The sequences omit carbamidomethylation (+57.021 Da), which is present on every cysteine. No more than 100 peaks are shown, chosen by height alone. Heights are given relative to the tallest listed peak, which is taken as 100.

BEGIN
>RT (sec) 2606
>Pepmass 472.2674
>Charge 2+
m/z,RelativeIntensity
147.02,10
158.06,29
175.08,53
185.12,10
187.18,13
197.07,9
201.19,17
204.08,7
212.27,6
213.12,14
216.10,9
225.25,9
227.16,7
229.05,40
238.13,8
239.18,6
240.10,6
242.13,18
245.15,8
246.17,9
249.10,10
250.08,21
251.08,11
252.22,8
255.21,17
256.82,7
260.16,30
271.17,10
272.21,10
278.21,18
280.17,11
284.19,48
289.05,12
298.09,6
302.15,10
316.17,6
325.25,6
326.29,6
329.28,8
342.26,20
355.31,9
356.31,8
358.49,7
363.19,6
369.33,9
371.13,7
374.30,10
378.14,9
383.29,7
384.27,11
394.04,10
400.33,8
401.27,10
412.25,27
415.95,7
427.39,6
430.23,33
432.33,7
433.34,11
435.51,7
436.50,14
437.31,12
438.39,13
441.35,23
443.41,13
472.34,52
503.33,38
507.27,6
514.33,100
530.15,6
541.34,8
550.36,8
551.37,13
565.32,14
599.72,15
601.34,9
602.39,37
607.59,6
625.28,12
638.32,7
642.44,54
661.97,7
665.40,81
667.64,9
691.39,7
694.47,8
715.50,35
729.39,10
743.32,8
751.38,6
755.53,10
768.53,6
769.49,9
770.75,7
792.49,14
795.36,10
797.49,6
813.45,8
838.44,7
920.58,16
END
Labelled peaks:
175.08,y1
229.05,b2
503.33,y4
602.39,y5
715.50,y6
441.35,b4
342.26,b3
201.19,a2
769.49,b7
432.33,y3
751.38,b7-H2O
Shortlist:
1) VEIVAQER, 90%
Modifications: none
Chemical formula: C40H70N12O14
Calculated monoisotopic mass: 942.5134 Da
Mass error: +7.2 ppm
Intensity explained: 19%
Backbone bonds with an ion: 5 of 7
Neutral mass: 942.520 Da
Order taken from the database: V1-E2, Q6-E7

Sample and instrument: Biological source: Leishmania donovani. Sample conditions: strain: HU3; material: promastigote cells; time: mid-logarithmic growth phase; medium: RPMI with 10% fetal bovine serum and hemin. For digestion, trypsin was used. MS used: LTQ Orbitrap Velos. Fragment m/z values are accurate only to about 0.5.